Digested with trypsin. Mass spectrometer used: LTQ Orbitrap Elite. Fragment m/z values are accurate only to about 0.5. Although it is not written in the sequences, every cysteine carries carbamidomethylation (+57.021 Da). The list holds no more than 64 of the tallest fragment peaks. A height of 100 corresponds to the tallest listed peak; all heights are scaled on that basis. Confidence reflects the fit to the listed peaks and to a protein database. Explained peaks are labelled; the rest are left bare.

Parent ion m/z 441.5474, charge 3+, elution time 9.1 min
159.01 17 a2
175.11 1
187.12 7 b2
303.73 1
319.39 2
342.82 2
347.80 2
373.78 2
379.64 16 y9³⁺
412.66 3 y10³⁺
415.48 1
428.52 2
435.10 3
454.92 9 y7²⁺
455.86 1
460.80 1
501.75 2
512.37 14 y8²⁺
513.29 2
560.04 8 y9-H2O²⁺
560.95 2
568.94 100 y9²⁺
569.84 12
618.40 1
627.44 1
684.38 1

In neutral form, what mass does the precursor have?
Evaluating 3 × (m/z − 1.00728) gives 1321.620 Da.

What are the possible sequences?
SVLDHAMQHER, probability 0.99

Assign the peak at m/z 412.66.
The m/z 412.66 peak is y10³⁺, meaning the last 10 residues (VLDHAMQHER), charge 3+.